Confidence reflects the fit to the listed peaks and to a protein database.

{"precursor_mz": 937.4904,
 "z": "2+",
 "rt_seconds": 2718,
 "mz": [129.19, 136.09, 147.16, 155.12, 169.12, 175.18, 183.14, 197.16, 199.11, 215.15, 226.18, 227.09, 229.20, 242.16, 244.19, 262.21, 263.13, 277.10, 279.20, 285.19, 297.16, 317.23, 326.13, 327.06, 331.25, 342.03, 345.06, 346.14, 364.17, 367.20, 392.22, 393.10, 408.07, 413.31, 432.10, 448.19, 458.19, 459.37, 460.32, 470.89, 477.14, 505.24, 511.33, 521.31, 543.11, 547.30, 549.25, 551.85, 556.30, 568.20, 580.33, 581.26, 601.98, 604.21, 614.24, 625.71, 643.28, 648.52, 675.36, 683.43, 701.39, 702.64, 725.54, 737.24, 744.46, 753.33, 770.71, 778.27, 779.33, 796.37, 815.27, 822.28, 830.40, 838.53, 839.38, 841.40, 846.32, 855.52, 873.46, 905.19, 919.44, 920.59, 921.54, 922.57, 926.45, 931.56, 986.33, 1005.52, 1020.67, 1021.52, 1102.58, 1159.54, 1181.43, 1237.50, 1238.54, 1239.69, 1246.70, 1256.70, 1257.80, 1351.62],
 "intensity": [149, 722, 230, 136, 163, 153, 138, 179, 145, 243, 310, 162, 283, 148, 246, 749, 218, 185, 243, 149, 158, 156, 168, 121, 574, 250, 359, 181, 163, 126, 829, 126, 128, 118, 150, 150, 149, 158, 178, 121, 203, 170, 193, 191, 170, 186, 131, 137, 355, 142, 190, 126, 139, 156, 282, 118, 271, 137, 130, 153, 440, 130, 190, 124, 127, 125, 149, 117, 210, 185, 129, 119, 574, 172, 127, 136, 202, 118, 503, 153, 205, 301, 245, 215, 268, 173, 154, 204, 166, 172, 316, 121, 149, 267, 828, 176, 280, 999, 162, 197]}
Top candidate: IDYLLPGPGPAHSPQPSK
Assignment confidence: confident
Modifications: none
Calculated monoisotopic mass: 1872.9734 Da
Explained intensity: 28%
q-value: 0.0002
Protein match: Disks large homolog 5 (DLG5, Q8TDM6)
Protein's organism: Homo sapiens
Residues whose order the peaks leave open: I1-D2, P10-H12, P16-S17
Identified fragments: 1256.70 = y13 | 392.22 = b3 | 136.09 = imm. Y | 331.25 = y3 | 556.30 = y5 | 1102.58 = y11 | 229.20 = b2 | 643.28 = y6 | 926.45 = b9 | 147.16 = y1 | 1005.52 = y10 | 580.33 = y12++ | 505.24 = b4 | 364.17 = a3 | 1257.80 = y13 M+1 | 459.37 = y4 | 551.85 = y11++ | 744.46 = a7 | 393.10 = b3 M+1 | 1159.54 = y12

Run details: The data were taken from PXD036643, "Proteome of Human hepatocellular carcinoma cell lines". Sample from Homo sapiens. The sample: run type: fraction series; strain: HCCLM3; material: cultured cells; health: hepatocellular carcinoma; medium: DMEM with 10% fetal bovine serum; extract: whole-cell lysate tryptic peptides, high-pH reversed-phase fractionated; fraction: 5. Digest: trypsin. Which instrument and fragmentation? Q Exactive HF and HCD. Fragment masses are of low resolution, good to about 0.5 m/z.